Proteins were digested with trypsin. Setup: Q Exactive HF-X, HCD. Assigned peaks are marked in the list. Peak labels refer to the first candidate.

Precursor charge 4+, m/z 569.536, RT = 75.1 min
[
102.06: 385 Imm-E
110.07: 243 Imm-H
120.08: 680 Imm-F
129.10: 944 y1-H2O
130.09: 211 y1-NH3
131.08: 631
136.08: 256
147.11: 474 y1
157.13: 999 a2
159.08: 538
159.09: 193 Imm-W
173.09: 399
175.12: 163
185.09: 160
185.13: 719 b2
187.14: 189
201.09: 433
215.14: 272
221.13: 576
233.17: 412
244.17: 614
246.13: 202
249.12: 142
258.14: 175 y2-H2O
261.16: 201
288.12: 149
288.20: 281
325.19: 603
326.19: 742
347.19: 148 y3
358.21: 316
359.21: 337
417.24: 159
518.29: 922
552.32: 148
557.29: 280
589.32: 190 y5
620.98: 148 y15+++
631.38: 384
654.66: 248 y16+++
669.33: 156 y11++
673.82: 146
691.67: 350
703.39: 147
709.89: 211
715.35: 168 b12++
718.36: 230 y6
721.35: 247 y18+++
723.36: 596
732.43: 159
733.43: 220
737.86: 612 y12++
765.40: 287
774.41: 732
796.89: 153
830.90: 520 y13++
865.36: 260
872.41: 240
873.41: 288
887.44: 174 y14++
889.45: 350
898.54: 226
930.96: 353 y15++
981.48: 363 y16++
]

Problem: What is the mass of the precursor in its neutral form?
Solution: A neutral mass of 2274.115 Da follows from (m/z − 1.00728) × 4.

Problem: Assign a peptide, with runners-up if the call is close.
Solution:
  LAETSLWHNEFTKEELAEK [99%]
Further peaks fit a co-eluting peptide: SAEIRDAETTLTELR/3 at m/z 568.96, with 159.08 is b2 | 175.12 is y1 | 288.12 is b3 | 288.20 is y2 | 417.24 is y3 | 518.29 is y4 | 631.38 is y5 | 872.41 is b8